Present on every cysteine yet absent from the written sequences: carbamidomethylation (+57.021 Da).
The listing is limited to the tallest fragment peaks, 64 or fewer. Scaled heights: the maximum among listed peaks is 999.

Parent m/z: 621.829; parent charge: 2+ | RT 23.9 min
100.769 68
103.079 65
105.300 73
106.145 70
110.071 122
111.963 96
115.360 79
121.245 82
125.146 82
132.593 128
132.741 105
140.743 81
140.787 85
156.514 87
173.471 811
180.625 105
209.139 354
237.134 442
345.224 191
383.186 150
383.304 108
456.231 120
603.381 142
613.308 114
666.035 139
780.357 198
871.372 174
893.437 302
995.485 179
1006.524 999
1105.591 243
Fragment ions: {"H immonium": 110.071, "a2": 209.139, "b2": 237.134, "parent-NH3 2+": 613.308, "y7": 780.357, "y8": 893.437, "b9": 995.485, "y9": 1006.524, "y10": 1105.591}
First choice: HVILCTGDVTK, high, 99%
Monoisotopic mass: 1241.6438 Da; Bonds covered: 5 of 10; From protein: GCS light chain (gcs2, B6K4D8); Location: 6-16; Residues whose order the peaks leave open: C5-V9, T10-K11

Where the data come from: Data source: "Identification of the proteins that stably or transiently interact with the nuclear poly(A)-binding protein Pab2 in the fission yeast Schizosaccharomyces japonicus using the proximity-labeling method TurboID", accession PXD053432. The material is from Schizosaccharomyces japonicus. The sample: material: vegetative cells; genotype: Pab2-TurboID fusion; treatment: bait: Pab2-TurboID proximity labeling; extract: streptavidin enrichment of biotinylated proteins. Enzymatic digestion was performed using trypsin. Run on Orbitrap Fusion, fragmented with HCD.